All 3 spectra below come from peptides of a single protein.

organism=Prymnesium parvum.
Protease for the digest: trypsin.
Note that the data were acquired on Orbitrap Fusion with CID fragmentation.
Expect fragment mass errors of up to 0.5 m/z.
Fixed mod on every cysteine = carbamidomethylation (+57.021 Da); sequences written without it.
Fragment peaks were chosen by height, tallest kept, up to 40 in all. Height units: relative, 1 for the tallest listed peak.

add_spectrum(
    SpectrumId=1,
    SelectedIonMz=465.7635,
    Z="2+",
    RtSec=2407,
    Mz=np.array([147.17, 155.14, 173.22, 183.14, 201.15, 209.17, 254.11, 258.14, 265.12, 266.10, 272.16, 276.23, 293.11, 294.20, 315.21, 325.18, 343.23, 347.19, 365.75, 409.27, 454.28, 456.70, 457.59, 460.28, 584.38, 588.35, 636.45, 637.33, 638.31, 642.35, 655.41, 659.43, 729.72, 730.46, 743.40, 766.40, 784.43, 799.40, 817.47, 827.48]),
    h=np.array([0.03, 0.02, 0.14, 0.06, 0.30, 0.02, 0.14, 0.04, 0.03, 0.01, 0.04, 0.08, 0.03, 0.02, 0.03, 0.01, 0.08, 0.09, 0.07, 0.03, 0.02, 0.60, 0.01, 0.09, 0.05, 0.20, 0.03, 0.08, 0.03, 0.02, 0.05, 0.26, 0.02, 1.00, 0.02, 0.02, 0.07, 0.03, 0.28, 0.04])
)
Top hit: LSAAQLAEK (prob. 0.99)
Matched peaks: 147.17: y1 | 173.22: a2 | 183.14: b2-H2O | 201.15: b2 | 254.11: b3-H2O | 258.14: y2-H2O | 272.16: b3 | 276.23: y2 | 315.21: a4 | 325.18: b4-H2O | 343.23: b4 | 347.19: y3 | 365.75: y7++ | 409.27: y8++ | 454.28: b5-NH3 | 456.70: parent-H2O++ | 460.28: y4 | 584.38: b6 | 588.35: y5 | 637.33: b7-H2O | 642.35: y6-NH3 | 655.41: b7 | 659.43: y6 | 730.46: y7 | 766.40: b8-H2O | 784.43: b8 | 799.40: y8-H2O | 817.47: y8

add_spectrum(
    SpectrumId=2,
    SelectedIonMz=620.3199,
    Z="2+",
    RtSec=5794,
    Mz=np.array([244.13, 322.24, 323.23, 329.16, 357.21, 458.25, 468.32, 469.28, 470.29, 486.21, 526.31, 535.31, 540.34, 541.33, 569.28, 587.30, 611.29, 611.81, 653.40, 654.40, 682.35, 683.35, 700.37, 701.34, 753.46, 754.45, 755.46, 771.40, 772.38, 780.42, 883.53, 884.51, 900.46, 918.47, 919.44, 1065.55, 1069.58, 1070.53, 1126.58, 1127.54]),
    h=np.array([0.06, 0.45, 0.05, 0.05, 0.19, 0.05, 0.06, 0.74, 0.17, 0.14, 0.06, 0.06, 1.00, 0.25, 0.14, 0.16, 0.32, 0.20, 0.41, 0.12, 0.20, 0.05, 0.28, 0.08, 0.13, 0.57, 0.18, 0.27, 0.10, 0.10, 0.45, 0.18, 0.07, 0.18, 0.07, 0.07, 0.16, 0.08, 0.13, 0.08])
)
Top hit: LGGEETLAFFR (prob. 0.99)
Matched peaks: 322.24: y2 | 329.16: a4 | 357.21: b4 | 458.25: a5 | 468.32: b5-H2O | 469.28: y3 | 470.29: y3 iso1 | 486.21: b5 | 526.31: y9-H2O++ | 535.31: y9++ | 540.34: y4 | 541.33: y4 iso1 | 569.28: b6-H2O | 587.30: b6 | 611.29: parent-H2O++ | 653.40: y5 | 654.40: y5 iso1 | 682.35: b7-H2O | 700.37: b7 | 701.34: b7 iso1 | 753.46: b8-H2O | 754.45: y6 | 755.46: y6 iso1 | 771.40: b8 | 772.38: b8 iso1 | 883.53: y7 | 884.51: y7 iso1 | 900.46: b9-H2O | 918.47: b9 | 919.44: b9 iso1 | 1065.55: b10 | 1069.58: y9 | 1070.53: y9 iso1 | 1126.58: y10 | 1127.54: y10 iso1

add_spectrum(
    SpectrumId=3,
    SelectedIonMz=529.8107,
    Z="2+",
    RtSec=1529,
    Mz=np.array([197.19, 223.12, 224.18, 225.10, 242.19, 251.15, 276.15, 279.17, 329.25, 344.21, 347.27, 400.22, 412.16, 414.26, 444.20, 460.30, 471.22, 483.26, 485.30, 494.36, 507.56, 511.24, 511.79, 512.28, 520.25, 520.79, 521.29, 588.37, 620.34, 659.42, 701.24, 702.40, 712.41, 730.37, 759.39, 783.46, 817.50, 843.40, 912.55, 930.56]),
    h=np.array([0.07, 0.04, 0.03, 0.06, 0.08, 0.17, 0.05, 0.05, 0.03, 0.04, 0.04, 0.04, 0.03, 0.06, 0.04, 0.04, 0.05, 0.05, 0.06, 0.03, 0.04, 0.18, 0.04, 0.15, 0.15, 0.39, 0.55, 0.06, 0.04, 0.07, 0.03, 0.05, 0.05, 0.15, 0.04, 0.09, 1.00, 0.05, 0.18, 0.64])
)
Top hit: KLSAAQLAEK (prob. 0.99)
Matched peaks: 225.10: b2-NH3 | 242.19: b2 | 276.15: y2 | 329.25: b3 | 347.27: y3 | 400.22: b4 | 460.30: y4 | 471.22: b5 | 521.29: parent-H2O++ | 588.37: y5 | 659.42: y6 | 730.37: y7 | 783.46: b8 | 817.50: y8 | 912.55: b9 | 930.56: y9

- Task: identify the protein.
  Uncharacterized protein (AB1Y20_000587, A0AB34K9H1).

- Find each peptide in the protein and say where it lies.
  LGGEETLAFFR (54-64), KLSAAQLAEK (169-178), LSAAQLAEK (170-178).

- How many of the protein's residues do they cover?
  Out of 227 residues, 21; that is 9%.